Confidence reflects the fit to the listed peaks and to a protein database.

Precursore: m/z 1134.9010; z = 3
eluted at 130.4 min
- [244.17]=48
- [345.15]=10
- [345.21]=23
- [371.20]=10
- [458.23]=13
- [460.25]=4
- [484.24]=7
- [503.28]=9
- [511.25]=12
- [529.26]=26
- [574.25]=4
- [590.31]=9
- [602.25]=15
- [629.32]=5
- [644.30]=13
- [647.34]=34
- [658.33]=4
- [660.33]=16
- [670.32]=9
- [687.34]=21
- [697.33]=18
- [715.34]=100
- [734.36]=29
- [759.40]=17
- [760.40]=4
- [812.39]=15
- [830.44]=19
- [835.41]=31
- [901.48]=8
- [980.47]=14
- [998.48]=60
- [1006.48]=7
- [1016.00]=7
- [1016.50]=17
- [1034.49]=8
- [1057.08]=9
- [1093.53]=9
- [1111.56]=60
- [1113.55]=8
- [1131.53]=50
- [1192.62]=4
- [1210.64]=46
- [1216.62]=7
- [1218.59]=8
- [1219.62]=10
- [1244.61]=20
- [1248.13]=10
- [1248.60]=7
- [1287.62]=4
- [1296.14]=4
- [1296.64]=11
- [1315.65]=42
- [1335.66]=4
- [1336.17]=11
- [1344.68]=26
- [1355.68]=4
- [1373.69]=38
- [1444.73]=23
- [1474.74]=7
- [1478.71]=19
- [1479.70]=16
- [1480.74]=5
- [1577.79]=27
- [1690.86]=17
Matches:
- LAADSAWPPPPAAEVAADDLAYVIYTSGSTGTPK, 99%
PTMs: none | Formula: C154H232N36O51 | Calculated monoisotopic mass: 3401.6667 Da | Error: +4.2 ppm | Share of listed intensity explained: 62% | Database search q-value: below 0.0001 | Protein: Pyochelin synthetase PchF (pchF, Q9HWG4) | Location: 635-668 | Protein's organism: Pseudomonas aeruginosa | Neutral mass: 3401.681 Da | Stretches of unproven order: L1-D4, S5-A6, P9-L20, T30-G31, P33-K34
Fragment matches: y2 at 244.17 | internal-SAW at 345.15 | y3 at 345.21 | b4 at 371.20 | internal-PPPPA at 460.25 | y5 at 503.28 | b6-H2O at 511.25 | b6 at 529.26 | y6 at 590.31 | y7-H2O at 629.32 | y7 at 647.34 | y13++ at 687.34 | b7-H2O at 697.33 | b7 at 715.34 | y8 at 734.36 | b8 at 812.39 | y9 at 835.41 | y10-H2O at 980.47 | y10 at 998.48 | y11 at 1111.56 | y12-H2O at 1192.62 | y12 at 1210.64 | y26-NH3++ at 1287.62 | y26++ at 1296.14 | y26++ isotope at 1296.64 | y27-H2O++ at 1335.66 | y27-NH3++ at 1336.17 | y27++ at 1344.68 | y13-H2O at 1355.68 | y13 at 1373.69 | y14 at 1444.73

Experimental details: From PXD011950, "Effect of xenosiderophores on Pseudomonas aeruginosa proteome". The biological material was derived from Pseudomonas aeruginosa PAO1. The sample: strain: PAO1; material: cell lysate; medium: iron-starvation medium. Digest: trypsin. Mass spectrometer: Q Exactive.